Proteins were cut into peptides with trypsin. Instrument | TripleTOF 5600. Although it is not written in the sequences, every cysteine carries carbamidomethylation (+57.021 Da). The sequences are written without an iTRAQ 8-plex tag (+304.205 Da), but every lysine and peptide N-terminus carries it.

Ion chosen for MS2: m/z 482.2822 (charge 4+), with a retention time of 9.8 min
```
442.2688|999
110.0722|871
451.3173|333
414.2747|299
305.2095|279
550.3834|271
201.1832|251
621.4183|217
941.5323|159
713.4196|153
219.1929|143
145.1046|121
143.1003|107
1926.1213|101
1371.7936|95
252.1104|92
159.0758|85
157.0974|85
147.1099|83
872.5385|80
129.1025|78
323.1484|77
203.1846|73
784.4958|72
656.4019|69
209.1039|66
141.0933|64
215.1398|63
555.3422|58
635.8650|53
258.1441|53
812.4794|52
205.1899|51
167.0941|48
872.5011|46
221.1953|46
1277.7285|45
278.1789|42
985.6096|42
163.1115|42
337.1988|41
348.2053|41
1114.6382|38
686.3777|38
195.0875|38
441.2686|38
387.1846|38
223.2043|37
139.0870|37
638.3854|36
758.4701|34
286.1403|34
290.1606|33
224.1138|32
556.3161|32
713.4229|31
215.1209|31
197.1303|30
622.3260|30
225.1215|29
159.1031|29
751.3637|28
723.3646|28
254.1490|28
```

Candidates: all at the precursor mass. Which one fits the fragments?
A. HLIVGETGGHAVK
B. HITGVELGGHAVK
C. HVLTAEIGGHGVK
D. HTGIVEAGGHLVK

Choose B, HITGVELGGHAVK. Counting the matched b and y ions gives 9 for A, 16 for B, 3 for C and 8 for D.

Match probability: 0.99
Peak identities:
110.0722 → imm. H
129.1025 → internal-GV-CO
157.0974 → internal-GV
159.0758 → internal-TG
195.0875 → internal-GH
209.1039 → internal-HA
215.1398 → internal-IT
258.1441 → internal-TGV
278.1789 → b2^2
286.1403 → internal-GVE
305.2095 → whole tag
348.2053 → b4-H2O^2
387.1846 → internal-TGVE
414.2747 → a1
442.2688 → b1
451.3173 → y1
550.3834 → y2
555.3422 → b2
556.3161 → b8^2
621.4183 → y3
635.8650 → y10^2
638.3854 → b3-H2O
656.4019 → b3
713.4229 → b4
758.4701 → y4
784.4958 → a5
812.4794 → b5
872.5385 → y6
941.5323 → b6
985.6096 → y7
1114.6382 → y8
1371.7936 → y11
1926.1213 → p